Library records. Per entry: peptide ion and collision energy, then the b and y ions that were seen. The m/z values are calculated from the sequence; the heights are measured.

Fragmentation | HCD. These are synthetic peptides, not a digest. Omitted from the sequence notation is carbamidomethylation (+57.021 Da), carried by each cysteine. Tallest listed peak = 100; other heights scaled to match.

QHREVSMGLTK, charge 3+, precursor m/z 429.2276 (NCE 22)
147.113 42 y1
248.160 30 y2
266.125 6 b2
275.157 12 y5²⁺
276.138 6 b4²⁺
318.673 12 y6²⁺
325.672 18 b5²⁺
361.245 6 y3
369.188 3 b6²⁺
418.266 100 y4
434.708 3 b7²⁺
463.219 15 b8²⁺
510.779 79 y9²⁺
519.761 15 b9²⁺
549.307 55 y5
570.285 27 b10²⁺
579.308 61 y10²⁺
636.339 97 y6
735.407 9 y7
864.450 3 y8
925.431 3 b8

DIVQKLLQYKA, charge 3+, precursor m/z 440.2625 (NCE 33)
218.150 74 y2
229.118 99 b2
328.187 9 b3
381.213 56 y3
432.271 39 y7²⁺
456.245 4 b4
496.300 32 y8²⁺
509.272 37 y4
545.835 100 y9²⁺
551.319 5 b9²⁺
584.340 4 b5
602.377 2 y10²⁺
622.356 50 y5
697.424 10 b6
735.440 50 y6
863.535 87 y7
991.594 6 y8

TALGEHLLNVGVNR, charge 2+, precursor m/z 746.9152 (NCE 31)
173.092 25 b2
175.119 33 y1
286.176 5 b3
289.162 13 y2
343.198 9 b4
388.230 4 y3
445.252 41 y4
472.240 6 b5
475.259 3 b9²⁺
511.299 42 y9²⁺
544.320 15 y5
575.820 5 y10²⁺
604.331 45 y11²⁺
609.299 41 b6
658.363 55 y6
660.873 65 y12²⁺
696.391 19 y13²⁺
722.383 33 b7
771.447 100 y7
835.467 15 b8
884.531 76 y8
949.510 10 b9
1021.590 55 y9
1048.579 11 b10
1105.600 3 b11
1150.633 11 y10
1207.654 39 y11
1320.738 9 y12

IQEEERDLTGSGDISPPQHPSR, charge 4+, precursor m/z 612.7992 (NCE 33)
175.119 5 y1
242.150 22 b2
248.635 4 y4²⁺
359.204 26 y3
361.191 18 y6²⁺
371.193 3 b3
409.717 100 y7²⁺
450.707 3 b7²⁺
453.233 16 y8²⁺
479.236 1 y14³⁺
496.263 15 y4
509.775 2 y9²⁺
555.273 2 y16³⁺
567.289 3 y10²⁺
595.799 5 y11²⁺
607.306 6 y17³⁺
624.321 8 y5
639.315 2 y12²⁺
667.826 5 y13²⁺
693.335 2 y19³⁺
715.823 4 b13²⁺
721.374 56 y6
736.349 5 y20³⁺
772.365 5 b14²⁺
779.035 3 y21³⁺
785.379 2 b6
818.427 80 y7
900.406 6 b7
905.459 37 y8
1013.490 5 b8
1018.543 3 y9
1039.499 3 y19²⁺
1114.537 3 b9
1133.570 2 y10
1430.639 3 b13

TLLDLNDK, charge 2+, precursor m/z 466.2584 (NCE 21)
215.139 49 b2
328.223 3 b3
359.193 3 y6²⁺
376.183 2 y3
415.735 3 y7²⁺
443.250 1 b4
489.267 5 y4
604.294 20 y5
717.378 100 y6
830.462 3 y7

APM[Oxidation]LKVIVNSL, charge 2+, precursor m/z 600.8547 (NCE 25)
132.102 16 y1
169.097 15 b2
219.134 93 y2
333.177 53 y3
385.236 1 b7²⁺
429.217 20 b4
432.245 23 y4
434.770 8 b8²⁺
491.791 36 b9²⁺
516.810 4 y9²⁺
535.307 72 b10²⁺
545.329 10 y5
557.312 26 b5
565.336 100 y10²⁺
644.398 4 y6
656.380 28 b6
769.464 63 b7
772.493 15 y7
868.532 95 b8
885.577 17 y8
982.575 55 b9
1032.612 22 y9
1069.607 14 b10
1129.665 1 y10

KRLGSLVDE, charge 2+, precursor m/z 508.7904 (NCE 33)
148.060 41 y1
263.087 100 y2
285.203 6 b2
328.216 27 b6²⁺
362.156 6 y3
377.750 30 b7²⁺
435.264 72 b8²⁺
455.309 5 b4
542.341 10 b5
655.425 85 b6
754.493 89 b7
869.520 43 b8
888.479 6 y8

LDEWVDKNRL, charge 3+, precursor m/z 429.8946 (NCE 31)
229.118 9 b2
288.203 3 y2
323.188 6 y5²⁺
358.161 2 b3
372.722 9 y6²⁺
402.246 19 y3
465.761 36 y7²⁺
530.341 39 y4
578.791 4 b9²⁺
587.796 40 y9²⁺
645.368 100 y5
744.436 81 y6
930.516 24 y7